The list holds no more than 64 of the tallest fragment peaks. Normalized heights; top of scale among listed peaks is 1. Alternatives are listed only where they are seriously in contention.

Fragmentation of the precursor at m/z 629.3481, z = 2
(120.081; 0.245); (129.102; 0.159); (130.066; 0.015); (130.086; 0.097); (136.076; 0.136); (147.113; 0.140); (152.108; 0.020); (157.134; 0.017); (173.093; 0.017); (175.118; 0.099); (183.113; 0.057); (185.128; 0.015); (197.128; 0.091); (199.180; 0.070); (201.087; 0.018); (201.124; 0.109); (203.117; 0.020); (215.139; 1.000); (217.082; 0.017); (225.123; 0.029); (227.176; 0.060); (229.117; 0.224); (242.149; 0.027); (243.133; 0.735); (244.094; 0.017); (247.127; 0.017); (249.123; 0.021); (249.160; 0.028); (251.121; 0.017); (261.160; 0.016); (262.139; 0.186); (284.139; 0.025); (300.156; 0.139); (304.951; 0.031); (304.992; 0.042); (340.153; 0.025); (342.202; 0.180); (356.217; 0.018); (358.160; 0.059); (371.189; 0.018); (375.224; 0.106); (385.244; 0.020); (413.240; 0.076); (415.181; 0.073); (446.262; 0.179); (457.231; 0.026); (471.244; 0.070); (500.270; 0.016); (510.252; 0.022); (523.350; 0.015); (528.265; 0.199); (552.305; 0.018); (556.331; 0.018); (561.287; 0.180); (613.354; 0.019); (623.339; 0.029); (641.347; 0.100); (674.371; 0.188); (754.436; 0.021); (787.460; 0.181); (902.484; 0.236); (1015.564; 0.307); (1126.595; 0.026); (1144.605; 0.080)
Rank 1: LELDLLDAIDK (prob. 99%)
Chemical formula: C56H96N12O20 | Calculated monoisotopic mass: 1256.6864 Da | Cleavages seen: 10 of 10 | Residues the ladder does not order: none
Annotation:
- 129.102: y(1)-H2O
- 130.086: y(1)-NH3
- 147.113: y(1)
- 157.134: internal AI-CO
- 185.128: internal AI
- 199.180: internal LL-CO
- 201.124: internal LD-CO
- 215.139: a(2)
- 225.123: b(2)-H2O
- 227.176: internal LL
- 229.117: internal LD
- 243.133: b(2)
- 262.139: y(2)
- 300.156: internal LDA
- 342.202: internal LDL
- 356.217: b(3)
- 358.160: internal ELD
- 375.224: y(3)
- 413.240: internal LLDA
- 415.181: internal DAID
- 446.262: y(4)
- 457.231: internal DLLD
- 471.244: b(4)
- 561.287: y(5)
- 674.371: y(6)
- 787.460: y(7)
- 902.484: y(8)
- 1015.564: y(9)
- 1126.595: y(10)-H2O
- 1144.605: y(10)

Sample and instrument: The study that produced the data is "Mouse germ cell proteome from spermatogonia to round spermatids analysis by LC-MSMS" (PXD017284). Sample organism: Mus musculus. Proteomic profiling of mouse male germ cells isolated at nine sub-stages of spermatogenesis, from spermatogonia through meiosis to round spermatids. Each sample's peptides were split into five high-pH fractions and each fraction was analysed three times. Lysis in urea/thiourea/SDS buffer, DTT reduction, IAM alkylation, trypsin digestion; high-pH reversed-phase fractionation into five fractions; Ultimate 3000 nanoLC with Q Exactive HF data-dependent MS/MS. Conditions of this sample: material: male germ cells; time: round spermatids; fraction: fraction 1. The digest was prepared with trypsin. For these measurements the instrument was Q Exactive HF and fragmentation was done by HCD.